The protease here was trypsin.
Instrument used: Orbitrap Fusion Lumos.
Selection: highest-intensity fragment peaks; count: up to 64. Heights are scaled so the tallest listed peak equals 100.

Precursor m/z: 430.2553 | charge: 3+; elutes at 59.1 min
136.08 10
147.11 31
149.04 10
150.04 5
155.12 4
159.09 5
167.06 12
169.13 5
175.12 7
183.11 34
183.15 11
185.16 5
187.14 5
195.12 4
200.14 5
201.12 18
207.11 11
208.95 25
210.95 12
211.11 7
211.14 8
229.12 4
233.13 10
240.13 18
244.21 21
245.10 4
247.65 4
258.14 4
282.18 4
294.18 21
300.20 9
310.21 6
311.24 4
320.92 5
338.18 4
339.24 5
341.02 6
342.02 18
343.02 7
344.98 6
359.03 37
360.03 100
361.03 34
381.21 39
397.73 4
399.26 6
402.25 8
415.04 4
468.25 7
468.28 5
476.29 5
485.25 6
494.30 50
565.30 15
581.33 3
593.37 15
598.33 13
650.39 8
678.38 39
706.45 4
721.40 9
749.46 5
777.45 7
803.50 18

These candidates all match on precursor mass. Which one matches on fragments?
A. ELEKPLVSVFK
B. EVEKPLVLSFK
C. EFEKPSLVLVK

It's B: EVEKPLVLSFK.

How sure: very high
Assignments:
- 147.11: y1
- 201.12: a2
- 211.11: b2-H2O
- 229.12: b2
- 247.65: y4(2+)
- 294.18: y2
- 310.21: int PLV
- 339.24: int KPL
- 381.21: y3
- 402.25: y7(2+)
- 468.25: b4-H2O
- 468.28: int EKPL
- 476.29: y4-H2O
- 494.30: y4
- 565.30: b5-H2O
- 593.37: y5
- 678.38: b6-H2O
- 706.45: y6
- 777.45: b7-H2O
- 803.50: y7